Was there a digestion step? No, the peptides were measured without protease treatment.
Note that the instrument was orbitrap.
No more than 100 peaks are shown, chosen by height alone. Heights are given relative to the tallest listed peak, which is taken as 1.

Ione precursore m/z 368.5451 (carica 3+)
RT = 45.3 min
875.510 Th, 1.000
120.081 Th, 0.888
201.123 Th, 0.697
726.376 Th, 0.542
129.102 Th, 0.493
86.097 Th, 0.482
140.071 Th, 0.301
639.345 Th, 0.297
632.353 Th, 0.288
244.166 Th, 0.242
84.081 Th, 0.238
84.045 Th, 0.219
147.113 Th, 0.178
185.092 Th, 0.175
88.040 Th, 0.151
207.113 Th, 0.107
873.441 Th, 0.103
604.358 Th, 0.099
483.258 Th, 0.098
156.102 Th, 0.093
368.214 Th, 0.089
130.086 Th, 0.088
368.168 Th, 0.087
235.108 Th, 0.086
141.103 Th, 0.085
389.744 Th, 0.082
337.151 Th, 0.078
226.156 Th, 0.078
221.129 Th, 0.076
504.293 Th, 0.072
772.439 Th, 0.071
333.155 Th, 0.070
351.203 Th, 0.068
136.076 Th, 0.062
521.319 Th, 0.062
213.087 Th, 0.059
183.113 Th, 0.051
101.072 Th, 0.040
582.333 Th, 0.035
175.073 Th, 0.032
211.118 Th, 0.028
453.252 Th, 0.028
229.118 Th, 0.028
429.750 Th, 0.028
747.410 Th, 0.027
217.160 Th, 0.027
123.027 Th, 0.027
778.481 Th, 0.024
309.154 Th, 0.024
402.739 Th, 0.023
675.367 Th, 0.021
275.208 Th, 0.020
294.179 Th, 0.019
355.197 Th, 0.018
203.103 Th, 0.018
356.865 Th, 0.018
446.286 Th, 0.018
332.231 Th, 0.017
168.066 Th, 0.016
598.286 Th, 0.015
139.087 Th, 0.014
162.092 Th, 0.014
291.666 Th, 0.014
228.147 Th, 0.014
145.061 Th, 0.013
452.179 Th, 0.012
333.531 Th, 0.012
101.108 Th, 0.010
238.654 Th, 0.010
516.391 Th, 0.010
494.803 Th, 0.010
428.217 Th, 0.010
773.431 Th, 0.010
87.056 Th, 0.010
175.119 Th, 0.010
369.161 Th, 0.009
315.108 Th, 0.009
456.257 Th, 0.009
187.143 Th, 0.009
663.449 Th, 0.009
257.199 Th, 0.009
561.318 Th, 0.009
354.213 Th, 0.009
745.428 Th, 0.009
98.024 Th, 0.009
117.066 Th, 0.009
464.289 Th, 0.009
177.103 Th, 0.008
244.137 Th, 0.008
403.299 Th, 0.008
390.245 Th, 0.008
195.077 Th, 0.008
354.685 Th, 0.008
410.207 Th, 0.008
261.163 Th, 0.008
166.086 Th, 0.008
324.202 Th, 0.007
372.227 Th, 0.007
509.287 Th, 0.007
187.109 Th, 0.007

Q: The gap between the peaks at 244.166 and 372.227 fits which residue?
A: The gap is 128.061, which matches glutamine (Q), residue mass 128.059.

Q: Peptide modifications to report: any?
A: Nope.

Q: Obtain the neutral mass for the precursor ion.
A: Result 1102.613 Da; calc: (m/z − 1.00728) × 3.

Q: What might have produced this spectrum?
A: DIARIYQPK
Confidence: 98%

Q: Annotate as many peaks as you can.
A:
y1: 147.11
y2: 244.17
y3: 372.23
y6²⁺: 402.74
y7: 875.51
y8²⁺: 494.80
b2: 229.12
b4: 456.26
y1-H2O: 129.10
y1-NH3: 130.09
y2-H2O: 226.16
y3-H2O: 354.21
y3-NH3: 355.20
y7-NH3²⁺: 429.75
a1: 88.04
a2: 201.12
internal-ARIY: 504.29
internal-RIYQ: 561.32
imm Q-NH3: 84.05
imm K-NH3: 84.08
imm L/I: 86.10
imm Q: 101.07
imm K: 101.11
imm Y: 136.08